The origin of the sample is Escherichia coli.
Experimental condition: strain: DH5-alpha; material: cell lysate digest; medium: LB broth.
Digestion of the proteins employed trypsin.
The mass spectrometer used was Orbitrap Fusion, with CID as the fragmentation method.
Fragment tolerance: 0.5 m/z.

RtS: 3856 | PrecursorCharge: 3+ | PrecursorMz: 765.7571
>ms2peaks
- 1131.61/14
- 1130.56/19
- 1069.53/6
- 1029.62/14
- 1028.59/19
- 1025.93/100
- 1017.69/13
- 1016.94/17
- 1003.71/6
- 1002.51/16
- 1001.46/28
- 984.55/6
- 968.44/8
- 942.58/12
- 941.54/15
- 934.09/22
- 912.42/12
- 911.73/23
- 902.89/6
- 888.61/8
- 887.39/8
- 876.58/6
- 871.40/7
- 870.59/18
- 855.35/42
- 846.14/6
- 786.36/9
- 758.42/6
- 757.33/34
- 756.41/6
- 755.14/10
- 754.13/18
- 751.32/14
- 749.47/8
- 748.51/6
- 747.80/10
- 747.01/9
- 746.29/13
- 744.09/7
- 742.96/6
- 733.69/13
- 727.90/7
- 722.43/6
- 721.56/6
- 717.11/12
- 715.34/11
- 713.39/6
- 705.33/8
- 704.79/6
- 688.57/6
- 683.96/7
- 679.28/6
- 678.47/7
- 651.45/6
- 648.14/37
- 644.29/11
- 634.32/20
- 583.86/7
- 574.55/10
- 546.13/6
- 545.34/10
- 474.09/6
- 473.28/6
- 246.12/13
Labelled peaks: 246.12 y2 +AR; 474.09 y4 +ID; 715.34 y6 +QI; 786.36 y7 +A; 887.39 y8 +T; 1001.46 y9 +N; 1130.56 y10 +E; 634.32 y11^2 +H; 713.39 y13^2 +AS; 545.34 b3 +(+229.16)-VTD; 644.29 b4 +V; 757.33 b5 +L; 870.59 b6 +L; 941.54 b7 +A; 1028.59 b8 +S; 648.14 b10^2 +HE; 855.35 b14^2; 911.73 b15^2 +I; 968.44 b16^2 +I; 1025.93 b17^2 +D; 574.55 b9-H2O^2; 758.42 b5+i; 871.40 b6+i; 1002.51 y9+i; 1029.62 b8+i; 1131.61 y10+i
Match: (+229.16)-VTDVLLASHENTAQIIDAR
Estimated probability: 99%
Molecular formula: C96[13C]4H168N27[15N]O33; Calculated monoisotopic mass: 2294.2433 Da; Error: +2.7 ppm; Intensity explained: 60%; Backbone bonds with an ion: 15 of 18; Neutral mass: 2294.249 Da